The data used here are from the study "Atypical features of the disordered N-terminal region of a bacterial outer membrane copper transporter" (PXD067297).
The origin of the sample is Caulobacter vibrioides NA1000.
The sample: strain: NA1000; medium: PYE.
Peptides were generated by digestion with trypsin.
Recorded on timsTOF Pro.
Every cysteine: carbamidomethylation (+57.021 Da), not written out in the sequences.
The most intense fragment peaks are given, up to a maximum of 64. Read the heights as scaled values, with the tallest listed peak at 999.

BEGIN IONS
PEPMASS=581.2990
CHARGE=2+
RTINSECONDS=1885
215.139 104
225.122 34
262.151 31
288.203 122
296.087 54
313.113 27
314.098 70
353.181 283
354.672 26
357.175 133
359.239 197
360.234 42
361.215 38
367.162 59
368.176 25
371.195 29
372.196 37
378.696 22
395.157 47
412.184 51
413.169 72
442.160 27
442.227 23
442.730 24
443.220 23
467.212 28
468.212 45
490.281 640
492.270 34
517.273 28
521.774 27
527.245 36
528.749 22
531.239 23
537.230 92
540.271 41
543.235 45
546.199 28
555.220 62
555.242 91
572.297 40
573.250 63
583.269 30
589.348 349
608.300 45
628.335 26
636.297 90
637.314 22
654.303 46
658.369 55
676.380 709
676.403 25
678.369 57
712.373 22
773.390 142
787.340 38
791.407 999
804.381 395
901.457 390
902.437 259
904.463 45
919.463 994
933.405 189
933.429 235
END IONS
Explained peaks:
791.407,y7
919.463,y8
676.380,y6
490.281,y4
901.457,y8-H2O
589.348,y5
353.181,b3-H2O
902.437,y8-NH3
359.239,y3
773.390,y7-H2O
357.175,internal IQD
288.203,y2
215.139,a2
555.242,b5-H2O
573.250,b5
658.369,y6-H2O
654.303,b6-H2O
468.212,b4-H2O
572.297,p-H2O(2+)
225.122,b2-H2O
371.195,b3
Best hit: EIQDSVMAIR
Conf.: 99%
Precursor mass error: -2.2 ppm
Backbone bonds with an ion: 7 of 9
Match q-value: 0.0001
Source protein: Chemotaxis protein CheA (cheAI, A0A0H3C5E9)
Protein's organism: Caulobacter vibrioides
Precursor neutral mass: 1160.583 Da
Residues whose order the peaks leave open: E1-I2, I9-R10